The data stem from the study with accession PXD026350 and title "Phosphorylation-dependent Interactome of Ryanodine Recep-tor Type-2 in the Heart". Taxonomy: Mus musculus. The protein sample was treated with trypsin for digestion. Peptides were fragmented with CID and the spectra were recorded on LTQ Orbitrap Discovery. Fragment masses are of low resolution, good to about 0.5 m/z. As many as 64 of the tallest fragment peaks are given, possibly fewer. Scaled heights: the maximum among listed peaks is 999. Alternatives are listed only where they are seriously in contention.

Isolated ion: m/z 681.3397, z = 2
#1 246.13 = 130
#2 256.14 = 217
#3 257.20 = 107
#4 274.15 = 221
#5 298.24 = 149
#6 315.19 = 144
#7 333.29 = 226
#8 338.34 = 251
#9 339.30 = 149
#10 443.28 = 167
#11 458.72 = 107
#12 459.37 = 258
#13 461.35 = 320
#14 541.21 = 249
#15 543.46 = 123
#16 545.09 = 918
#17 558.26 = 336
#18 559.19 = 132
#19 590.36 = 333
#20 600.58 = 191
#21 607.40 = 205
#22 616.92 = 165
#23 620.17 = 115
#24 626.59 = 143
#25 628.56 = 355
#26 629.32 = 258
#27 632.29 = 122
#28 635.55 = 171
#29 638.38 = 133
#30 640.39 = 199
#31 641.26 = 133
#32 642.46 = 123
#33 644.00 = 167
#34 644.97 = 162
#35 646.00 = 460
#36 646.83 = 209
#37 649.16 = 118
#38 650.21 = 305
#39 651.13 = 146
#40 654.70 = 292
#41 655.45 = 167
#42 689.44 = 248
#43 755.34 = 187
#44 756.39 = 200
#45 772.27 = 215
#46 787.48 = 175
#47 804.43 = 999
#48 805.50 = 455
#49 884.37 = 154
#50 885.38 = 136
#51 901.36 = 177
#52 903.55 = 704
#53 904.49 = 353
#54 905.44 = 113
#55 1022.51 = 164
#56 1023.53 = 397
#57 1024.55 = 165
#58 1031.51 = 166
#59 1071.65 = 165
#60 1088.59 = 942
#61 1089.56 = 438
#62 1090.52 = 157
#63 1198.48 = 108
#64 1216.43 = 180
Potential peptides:
* (+57.02)-SEGQVDVEKWK (confidence 60%)
* SE(+57.02)GQVDVEKWK (confidence 5%)
* anything else (confidence 35%)
Fragment assignments under the best match: y6 804.43; y9 1088.59; y9²⁺ 545.09; y7 903.55; y6 M+1 805.50; y9 M+1 1089.56; y7 M+1 904.49; b5 558.26; y4 590.36; y3 461.35; b5-NH3 541.21; y5 689.44; y2 333.29; b2 274.15; b2-H2O 256.14; b7 772.27; b7-NH3 755.34; b8 901.36; y6-NH3 787.48; y3-H2O 443.28; y8 1031.51; b8-NH3 884.37; y2-H2O 315.19; b5 M+1 559.19; a2 246.13; b10-NH3 1198.48